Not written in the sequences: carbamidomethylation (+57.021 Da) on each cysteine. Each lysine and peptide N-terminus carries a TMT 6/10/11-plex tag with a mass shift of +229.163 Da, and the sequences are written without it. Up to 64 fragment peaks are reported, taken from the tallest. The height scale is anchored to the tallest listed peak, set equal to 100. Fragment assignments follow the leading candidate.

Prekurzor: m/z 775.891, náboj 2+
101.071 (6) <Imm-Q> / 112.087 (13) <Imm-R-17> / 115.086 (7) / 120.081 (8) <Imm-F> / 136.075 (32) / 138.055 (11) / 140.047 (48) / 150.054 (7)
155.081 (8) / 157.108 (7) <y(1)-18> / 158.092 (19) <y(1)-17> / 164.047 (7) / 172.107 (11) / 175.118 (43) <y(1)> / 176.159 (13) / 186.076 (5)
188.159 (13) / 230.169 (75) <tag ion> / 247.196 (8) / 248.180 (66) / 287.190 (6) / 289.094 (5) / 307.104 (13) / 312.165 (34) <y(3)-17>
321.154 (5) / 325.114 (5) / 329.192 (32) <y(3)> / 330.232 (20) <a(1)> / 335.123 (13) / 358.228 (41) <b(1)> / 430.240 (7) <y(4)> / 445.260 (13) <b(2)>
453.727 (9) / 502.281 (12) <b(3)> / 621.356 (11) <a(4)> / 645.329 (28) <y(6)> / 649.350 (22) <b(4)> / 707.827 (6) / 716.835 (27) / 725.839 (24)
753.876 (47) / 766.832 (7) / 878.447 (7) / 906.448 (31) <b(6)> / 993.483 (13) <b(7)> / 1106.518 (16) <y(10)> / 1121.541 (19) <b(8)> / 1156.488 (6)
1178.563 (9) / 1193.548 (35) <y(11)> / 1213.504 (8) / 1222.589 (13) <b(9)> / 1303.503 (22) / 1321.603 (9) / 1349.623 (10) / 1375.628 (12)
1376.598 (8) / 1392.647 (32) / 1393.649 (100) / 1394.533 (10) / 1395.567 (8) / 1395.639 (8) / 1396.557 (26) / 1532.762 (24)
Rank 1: QSGFQESQTPGR
Conf.: 0.99
Alternatives: nothing close
Molecular formula: C62[13C]4H104N19[15N]O23 | Explained intensity: 42% | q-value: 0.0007 | Protein's organism: Nematostella vectensis | Residues whose order the peaks leave open: Q5-E6, P10-G11

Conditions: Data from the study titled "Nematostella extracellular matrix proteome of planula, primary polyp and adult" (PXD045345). Species of origin: Nematostella vectensis. Experimental condition: material: decellularized mesoglea (extracellular matrix). Protein digestion was performed with trypsin. Instrument for these spectra: Q Exactive.